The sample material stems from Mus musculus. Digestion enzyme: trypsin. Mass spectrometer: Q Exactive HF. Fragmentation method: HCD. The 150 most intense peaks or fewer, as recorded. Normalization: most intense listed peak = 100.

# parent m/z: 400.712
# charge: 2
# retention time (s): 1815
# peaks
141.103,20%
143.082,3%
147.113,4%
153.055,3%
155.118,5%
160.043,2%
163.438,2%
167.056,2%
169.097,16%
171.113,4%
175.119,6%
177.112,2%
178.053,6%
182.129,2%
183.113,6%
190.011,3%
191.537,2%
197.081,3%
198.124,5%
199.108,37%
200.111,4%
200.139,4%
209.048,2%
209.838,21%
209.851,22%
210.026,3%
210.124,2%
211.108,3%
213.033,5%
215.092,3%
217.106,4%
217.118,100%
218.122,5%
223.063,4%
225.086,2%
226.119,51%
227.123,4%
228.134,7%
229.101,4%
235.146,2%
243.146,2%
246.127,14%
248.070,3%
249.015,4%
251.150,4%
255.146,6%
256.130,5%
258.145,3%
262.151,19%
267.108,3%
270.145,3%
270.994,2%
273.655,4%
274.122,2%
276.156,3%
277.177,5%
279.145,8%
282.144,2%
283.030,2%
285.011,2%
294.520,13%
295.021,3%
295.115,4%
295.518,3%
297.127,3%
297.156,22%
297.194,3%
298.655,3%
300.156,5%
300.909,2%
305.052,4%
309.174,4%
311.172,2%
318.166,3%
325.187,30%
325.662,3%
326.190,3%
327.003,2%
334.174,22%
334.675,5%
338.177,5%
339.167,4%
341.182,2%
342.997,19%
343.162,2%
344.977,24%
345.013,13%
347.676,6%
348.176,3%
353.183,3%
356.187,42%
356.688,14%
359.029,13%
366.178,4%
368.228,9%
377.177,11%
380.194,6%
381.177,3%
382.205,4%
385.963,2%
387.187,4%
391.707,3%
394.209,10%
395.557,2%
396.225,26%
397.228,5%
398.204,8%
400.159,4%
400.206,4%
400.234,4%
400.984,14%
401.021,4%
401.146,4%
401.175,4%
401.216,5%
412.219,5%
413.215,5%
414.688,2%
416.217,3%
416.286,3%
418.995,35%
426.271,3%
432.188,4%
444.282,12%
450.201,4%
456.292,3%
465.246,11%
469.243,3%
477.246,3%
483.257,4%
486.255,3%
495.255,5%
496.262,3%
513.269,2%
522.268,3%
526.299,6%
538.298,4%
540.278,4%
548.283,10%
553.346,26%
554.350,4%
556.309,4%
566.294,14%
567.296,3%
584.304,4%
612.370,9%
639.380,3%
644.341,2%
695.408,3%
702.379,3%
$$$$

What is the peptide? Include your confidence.
APQVSTPT
Est. probability: 95%
Alternative assignments: none close

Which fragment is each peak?
217.12 = y2 | 199.11 = y2-H2O | 325.19 = internal-PQV | 396.23 = b4 | 297.16 = b3 | 141.10 = a2 | 169.10 = b2 | 566.29 = b6-H2O | 465.25 = b5-H2O | 368.23 = a4 | 279.15 = b3-H2O | 218.12 = y2 M+1 | 412.22 = internal-PQVS | 300.16 = y3-H2O | 397.23 = b4 M+1 | 387.19 = y4-H2O | 556.31 = a6 | 200.11 = y2-H2O M+1 | 483.26 = b5 | 584.30 = b6 | 486.26 = y5-H2O | 416.22 = internal-QVST | 318.17 = y3 | 326.19 = internal-PQV M+1 | 391.71 = precursor-H2O++ | 567.30 = b6-H2O M+1 | 513.27 = internal-PQVST